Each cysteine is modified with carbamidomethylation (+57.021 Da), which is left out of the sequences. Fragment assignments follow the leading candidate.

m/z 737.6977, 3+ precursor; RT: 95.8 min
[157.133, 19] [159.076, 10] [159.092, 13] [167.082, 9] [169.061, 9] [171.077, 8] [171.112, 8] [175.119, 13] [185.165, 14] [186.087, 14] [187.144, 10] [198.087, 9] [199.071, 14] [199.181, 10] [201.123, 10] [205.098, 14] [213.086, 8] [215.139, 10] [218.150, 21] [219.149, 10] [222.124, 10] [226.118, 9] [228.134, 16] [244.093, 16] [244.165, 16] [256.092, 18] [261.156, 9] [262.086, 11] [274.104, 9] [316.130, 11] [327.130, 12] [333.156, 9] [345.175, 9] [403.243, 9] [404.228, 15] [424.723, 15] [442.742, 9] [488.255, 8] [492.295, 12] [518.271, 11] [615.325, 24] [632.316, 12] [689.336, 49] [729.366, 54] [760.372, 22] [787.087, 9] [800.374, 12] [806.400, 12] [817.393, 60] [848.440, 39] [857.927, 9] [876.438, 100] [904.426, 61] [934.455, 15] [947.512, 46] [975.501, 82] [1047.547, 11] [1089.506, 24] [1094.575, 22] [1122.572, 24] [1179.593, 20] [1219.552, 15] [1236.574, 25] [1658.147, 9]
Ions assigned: imm. W 159.09; internal GQ 186.09; y2-NH3+ 201.12; internal FG 205.10; internal PD 213.09; y2+ 218.15; a2+ 219.15; internal PDN 327.13; internal FGQ 333.16; y6++ 345.18; b3+ 403.24; y3+ 404.23; b8++ 488.26; y4+ 518.27; b5+ 615.33; y5+ 632.32; y6+ 689.34; b6+ 729.37; y7+ 760.37; y8-NH3+ 800.37; y8+ 817.39; a7+ 848.44; b7+ 876.44; y9+ 904.43; a8+ 947.51; b8+ 975.50; y11+ 1089.51; a9+ 1094.58; b9+ 1122.57; b10+ 1179.59; y12-NH3+ 1219.55; y12+ 1236.57
Suggested sequence: VFRPDNFVFGQSGAGNNWAK, 0.99
Modifications: none
Calculated monoisotopic mass: 2210.0657 Da
Precursor mass error: +2.5 ppm
Share of listed intensity explained: 70%
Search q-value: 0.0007
Organism: Dicentrarchus labrax
Neutral mass: 2210.071 Da
Termini: one end was not made by the enzyme
Residues whose order the peaks leave open: V1-R3, P4-D5, A19-K20

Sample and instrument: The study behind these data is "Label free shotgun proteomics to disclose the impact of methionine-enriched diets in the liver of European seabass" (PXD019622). Derived from Dicentrarchus labrax. Experimental condition: material: liver; time: 85 days of feeding. The sample was digested using trypsin. Spectrometer: Q Exactive.